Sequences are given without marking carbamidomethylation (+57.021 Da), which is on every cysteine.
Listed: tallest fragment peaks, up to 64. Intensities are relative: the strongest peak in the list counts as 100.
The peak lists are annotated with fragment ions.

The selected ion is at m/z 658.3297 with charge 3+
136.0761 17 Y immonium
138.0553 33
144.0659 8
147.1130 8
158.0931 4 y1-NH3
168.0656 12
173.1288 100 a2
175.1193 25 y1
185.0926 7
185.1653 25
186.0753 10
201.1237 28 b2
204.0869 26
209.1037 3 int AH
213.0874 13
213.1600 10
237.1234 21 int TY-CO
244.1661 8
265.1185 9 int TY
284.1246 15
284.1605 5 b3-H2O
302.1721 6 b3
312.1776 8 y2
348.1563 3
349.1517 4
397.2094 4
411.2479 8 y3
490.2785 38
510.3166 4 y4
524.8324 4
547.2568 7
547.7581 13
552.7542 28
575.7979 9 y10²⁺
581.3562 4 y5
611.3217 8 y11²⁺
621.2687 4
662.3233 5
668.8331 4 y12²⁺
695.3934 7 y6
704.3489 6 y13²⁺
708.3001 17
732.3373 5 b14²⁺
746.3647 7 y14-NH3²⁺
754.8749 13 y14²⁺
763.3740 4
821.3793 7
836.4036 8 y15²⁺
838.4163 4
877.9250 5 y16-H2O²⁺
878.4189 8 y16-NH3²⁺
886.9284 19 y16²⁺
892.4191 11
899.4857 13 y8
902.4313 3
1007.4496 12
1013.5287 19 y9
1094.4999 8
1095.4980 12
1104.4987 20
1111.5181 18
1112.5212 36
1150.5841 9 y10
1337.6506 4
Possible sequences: {"TVTYTADAHNGFNAVVHR": 0.99}
Mods: none
Monoisotopic mass: 1971.9551 Da
Share of listed intensity explained: 47%
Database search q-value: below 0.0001
Observed mass: 1971.967 Da
Order taken from the database: T1-V2, G11-F12
Another precursor seems to contribute: VIPDALSNECAK, charge 2, m/z 658.83; its peaks: y1 147.1130, b2 213.1600, y5 621.2687, y6 708.3001, y7 821.3793, y8 892.4191, y9 1007.4496, y10 1104.4987

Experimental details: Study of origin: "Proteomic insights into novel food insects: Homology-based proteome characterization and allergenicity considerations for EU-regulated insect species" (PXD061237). The sample: material: dried whole insect powder. The proteins underwent trypsin digestion. Instrument | Q Exactive HF.